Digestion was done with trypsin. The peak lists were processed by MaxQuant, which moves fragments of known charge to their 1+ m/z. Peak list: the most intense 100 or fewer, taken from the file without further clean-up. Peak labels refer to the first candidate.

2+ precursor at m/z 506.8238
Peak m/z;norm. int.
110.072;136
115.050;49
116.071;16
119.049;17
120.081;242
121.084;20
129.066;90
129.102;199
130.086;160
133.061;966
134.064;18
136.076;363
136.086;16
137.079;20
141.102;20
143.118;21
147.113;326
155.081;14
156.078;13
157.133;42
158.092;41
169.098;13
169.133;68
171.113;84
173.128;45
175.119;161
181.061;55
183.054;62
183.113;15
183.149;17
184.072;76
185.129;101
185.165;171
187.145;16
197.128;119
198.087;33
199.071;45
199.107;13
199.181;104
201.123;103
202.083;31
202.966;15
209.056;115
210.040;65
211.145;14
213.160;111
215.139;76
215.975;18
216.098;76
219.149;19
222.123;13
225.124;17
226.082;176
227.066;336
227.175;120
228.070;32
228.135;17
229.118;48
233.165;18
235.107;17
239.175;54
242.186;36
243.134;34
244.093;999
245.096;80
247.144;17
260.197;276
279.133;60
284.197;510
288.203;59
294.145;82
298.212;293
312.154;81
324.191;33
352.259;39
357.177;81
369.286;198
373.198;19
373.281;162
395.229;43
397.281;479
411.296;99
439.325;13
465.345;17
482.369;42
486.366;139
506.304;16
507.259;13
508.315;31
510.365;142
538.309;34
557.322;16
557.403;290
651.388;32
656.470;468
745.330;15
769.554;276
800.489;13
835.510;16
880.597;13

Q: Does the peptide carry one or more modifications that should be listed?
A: No, none.

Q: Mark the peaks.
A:
m/z 129.102: y1-H2O
m/z 130.086: y1-NH3
m/z 147.113: y1
m/z 216.098: a2
m/z 226.082: b2-H2O
m/z 227.066: b2-NH3
m/z 228.070: b2-NH3 M+1
m/z 242.186: y2-H2O
m/z 244.093: b2
m/z 245.096: b2 M+1
m/z 260.197: y2
m/z 284.197: int. IVA
m/z 298.212: int. ALL
m/z 357.177: b3
m/z 373.281: y3
m/z 397.281: int. IVAL
m/z 411.296: int. ALLI
m/z 486.366: y4
m/z 557.403: y5
m/z 656.470: y6
m/z 769.554: y7

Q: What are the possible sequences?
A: DQIVALLIK
P(correct): 99%

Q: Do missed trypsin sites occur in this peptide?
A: Zero.

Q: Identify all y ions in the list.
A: y1, y2, y3, y4, y5, y6 and y7.